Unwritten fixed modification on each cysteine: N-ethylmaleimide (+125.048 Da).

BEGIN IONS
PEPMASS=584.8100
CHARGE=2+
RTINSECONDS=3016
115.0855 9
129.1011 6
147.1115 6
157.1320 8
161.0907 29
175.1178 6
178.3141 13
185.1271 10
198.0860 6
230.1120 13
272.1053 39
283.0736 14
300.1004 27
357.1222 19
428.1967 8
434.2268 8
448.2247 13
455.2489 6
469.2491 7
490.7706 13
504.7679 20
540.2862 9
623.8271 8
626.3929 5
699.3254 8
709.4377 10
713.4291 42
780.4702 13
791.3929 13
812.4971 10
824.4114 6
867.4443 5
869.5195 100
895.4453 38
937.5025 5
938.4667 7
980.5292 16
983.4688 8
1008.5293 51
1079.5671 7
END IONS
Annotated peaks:
y2 +AA 161.0907
y6 626.3929
y7 +S 713.4291
y8 +V 812.4971
y9 +G 869.5195
b2 +AC 300.1004
b3 +G 357.1222
b6 +VSR 699.3254
b8 +PV 895.4453
b8++ 448.2247
b9 +I 1008.5293
b9++ 504.7679
b10 +A 1079.5671
b10++ 540.2862
a2 272.1053
a8 867.4443
a9 980.5292
internal IA-CO 157.1320
internal IA 185.1271
Sequence: ACGVSRPVIAA
Match probability: 0.99
Other possibilities: none found
Modifications: only the fixed ones; Mass error: -1.4 ppm; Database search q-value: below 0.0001; Measured neutral mass: 1167.605 Da; Specificity: one end was not made by the enzyme; Residues whose order the peaks leave open: A1-C2, P7-V8

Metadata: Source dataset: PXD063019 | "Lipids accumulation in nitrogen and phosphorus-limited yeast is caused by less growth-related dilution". Organisms in this study: Yarrowia lipolytica and Rhodotorula toruloides. Conditions of this sample: strain: IFO0880; material: cells; method: label-free data-dependent acquisition, Orbitrap Fusion Lumos. Enzymatic digestion was performed using trypsin. Fragmentation | HCD.